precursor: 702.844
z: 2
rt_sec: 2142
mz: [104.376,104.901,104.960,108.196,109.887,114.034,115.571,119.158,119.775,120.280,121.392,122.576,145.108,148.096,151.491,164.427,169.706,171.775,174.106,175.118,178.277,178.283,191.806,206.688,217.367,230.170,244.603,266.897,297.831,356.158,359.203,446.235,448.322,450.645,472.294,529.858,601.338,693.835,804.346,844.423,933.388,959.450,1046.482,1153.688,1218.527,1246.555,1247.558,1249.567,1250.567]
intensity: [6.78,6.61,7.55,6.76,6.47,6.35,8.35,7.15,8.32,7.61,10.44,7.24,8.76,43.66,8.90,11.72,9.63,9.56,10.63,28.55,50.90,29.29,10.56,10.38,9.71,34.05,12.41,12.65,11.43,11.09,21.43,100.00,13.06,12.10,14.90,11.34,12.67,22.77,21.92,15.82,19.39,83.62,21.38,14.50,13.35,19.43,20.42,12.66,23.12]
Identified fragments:
175.118: y1 +R
359.203: y3 +PS
446.235: y4 +S
804.346: y8
933.388: y9 +E
472.294: b2 +(tmt)-LE
601.338: b3 +E
844.423: b6 +GGE
959.450: b7 +D
1046.482: b8 +S
693.835: prec-H2O(2+)
230.170: whole tag
Best candidate: (tmt)-LEEGGEDSPSR - 0.99
Mods: a TMT 6/10/11-plex tag on the N-terminus; Molecular formula: C54[13C]4H94N15[15N]O24; Explained intensity: 45%; Backbone bonds with an ion: 6 of 10; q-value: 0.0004; From protein: Serpin family D member 1 (SERPIND1, A0A8I3PPY1); Stretches of unproven order: L1-E2, G4-E6, P9-S10

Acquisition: The study covers Canis lupus familiaris and Angiostrongylus vasorum. ProteoMiner enrichment, reduction/alkylation, TMT10plex N-terminal labelling, pooling, trypsin digestion, HPG-ALD polymer negative selection (TAILS), C18 cleanup; nanoLC C18 Orbitrap Fusion Lumos DDA, HCD, positive mode. Recorded for this sample: material: serum; health: healthy; tmt channels: Angiostrongylus vasorum ESP-treated and PBS control, 5 dogs each; extract: post-polymer N-terminal peptides (TAILS). The digesting enzyme was trypsin. The mass spectrometer used was Orbitrap Fusion Lumos, with HCD as the fragmentation method.